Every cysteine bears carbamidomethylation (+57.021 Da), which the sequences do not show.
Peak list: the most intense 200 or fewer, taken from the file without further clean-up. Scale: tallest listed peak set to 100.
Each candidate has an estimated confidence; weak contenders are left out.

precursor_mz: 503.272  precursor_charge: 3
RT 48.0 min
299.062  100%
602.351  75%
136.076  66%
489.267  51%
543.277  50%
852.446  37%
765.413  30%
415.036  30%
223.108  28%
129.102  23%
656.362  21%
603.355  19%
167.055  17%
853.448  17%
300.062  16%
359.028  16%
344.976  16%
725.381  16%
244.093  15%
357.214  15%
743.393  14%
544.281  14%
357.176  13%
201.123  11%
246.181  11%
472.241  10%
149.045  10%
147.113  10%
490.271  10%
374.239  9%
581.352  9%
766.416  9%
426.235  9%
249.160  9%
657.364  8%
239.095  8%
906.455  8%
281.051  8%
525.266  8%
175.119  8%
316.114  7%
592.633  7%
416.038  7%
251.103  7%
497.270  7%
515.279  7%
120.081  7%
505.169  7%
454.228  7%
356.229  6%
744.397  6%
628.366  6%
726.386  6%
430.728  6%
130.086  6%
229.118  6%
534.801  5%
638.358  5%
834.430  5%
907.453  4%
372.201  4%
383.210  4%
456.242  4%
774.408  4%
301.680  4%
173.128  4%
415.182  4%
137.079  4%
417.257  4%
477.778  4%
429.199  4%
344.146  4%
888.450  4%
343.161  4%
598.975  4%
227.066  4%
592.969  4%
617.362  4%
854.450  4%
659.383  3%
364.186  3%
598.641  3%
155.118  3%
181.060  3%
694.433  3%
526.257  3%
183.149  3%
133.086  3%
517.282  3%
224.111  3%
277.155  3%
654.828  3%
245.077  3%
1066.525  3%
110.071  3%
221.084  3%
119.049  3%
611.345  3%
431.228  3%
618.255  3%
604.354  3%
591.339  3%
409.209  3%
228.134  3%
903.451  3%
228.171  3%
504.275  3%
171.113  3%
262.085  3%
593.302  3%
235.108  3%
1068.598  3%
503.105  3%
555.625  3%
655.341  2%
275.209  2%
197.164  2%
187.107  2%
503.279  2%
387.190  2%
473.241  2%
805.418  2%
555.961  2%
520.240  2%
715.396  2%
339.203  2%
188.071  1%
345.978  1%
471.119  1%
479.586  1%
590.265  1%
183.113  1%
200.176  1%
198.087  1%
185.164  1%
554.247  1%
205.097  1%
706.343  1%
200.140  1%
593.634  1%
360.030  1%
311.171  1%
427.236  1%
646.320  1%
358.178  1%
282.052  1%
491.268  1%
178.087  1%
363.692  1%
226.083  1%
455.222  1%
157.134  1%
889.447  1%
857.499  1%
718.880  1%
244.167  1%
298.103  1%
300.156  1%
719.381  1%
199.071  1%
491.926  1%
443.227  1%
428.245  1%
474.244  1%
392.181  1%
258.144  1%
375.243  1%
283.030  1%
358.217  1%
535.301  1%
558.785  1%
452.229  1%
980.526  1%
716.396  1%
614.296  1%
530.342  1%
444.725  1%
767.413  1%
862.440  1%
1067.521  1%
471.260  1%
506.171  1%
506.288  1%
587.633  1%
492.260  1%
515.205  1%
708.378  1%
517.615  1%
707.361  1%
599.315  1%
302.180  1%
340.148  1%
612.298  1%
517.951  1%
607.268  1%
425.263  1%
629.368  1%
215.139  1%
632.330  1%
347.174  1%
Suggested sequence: KVEDALSYLDQVK, 99%
Chemical formula: C67H110N16O23; Theoretical neutral mass: 1506.7930 Da; From protein: Paired amphipathic helix protein Sin3a (SIN3A, Q96ST3); Taxon: Homo sapiens; Observed mass: 1506.794 Da; Residues the ladder does not order: K1-V2
Marked peaks: y1-H2O (129.102); y1-NH3 (130.086); Y immonium (136.076); Y immonium isotope (137.079); y1 (147.113); internal-LS-CO (173.128); internal-LS-H2O (183.113); internal-QV-CO (200.140); a2 (200.176); internal-LS (201.123); internal-SY-CO (223.108); internal-SY-CO isotope (224.111); internal-ED-H2O (227.066); internal-QV (228.134); b2 (228.171); internal-VE (229.118); internal-DQ (244.093); internal-ED (245.077); y2 (246.181); internal-YL-CO (249.160); internal-SY (251.103); internal-YL (277.155); internal-EDA-H2O (298.103); internal-DAL (300.156); y5++ (301.680); y5++ isotope (302.180); internal-EDA (316.114); b3-H2O (339.203); internal-DQV (343.161); internal-VED (344.146); y3-H2O (356.229); internal-LDQ (357.176); b3 (357.214); internal-LDQ isotope (358.178); b3 isotope (358.217); internal-LSY (364.186); b7++ (372.201); y3 (374.239); y3 isotope (375.243); y6++ (383.210); internal-DALS (387.190); internal-YLD (392.181); internal-VEDA (415.182); internal-EDAL (429.199); b8-H2O++ (444.725); b4-H2O (454.228); internal-LDQV (456.242); y4-H2O (471.260); b4 (472.241); b4 isotope (473.241); y4 (489.267); y4 isotope (490.271); parent-H2O+++ (497.270); a5 (515.279); internal-YLDQ (520.240); b5-H2O (525.266); b5 (543.277); b5 isotope (544.281); b10-H2O++ (558.785); y5 (602.351); y5 isotope (603.355); y5 2nd isotope (604.354); a6 (628.366); a6 isotope (629.368); b6 (656.362); b6 isotope (657.364); a7 (715.396); a7 isotope (716.396); b7-H2O (725.381); b7-H2O isotope (726.386); b7 (743.393); b7 isotope (744.397); y6 (765.413); y6 isotope (766.416); y6 2nd isotope (767.413); y7-H2O (834.430); y7 (852.446); y7 isotope (853.448); y7 2nd isotope (854.450); b8-H2O (888.450); b8-H2O isotope (889.447); b8 (906.455); b8 isotope (907.453)
Apparently also in the isolation window: NM[Oxidation]QDLVEDLKNKYEDEINKR, 5+, precursor 502.85. Ions: y1 (175.119); b2 (262.085); y3 (417.257); b4 (505.169); y4 (530.342); b5 (618.255); y5 (659.383); y6 (774.408); y7 (903.451)

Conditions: Source species: Homo sapiens. MS/MS fragmentation: HCD.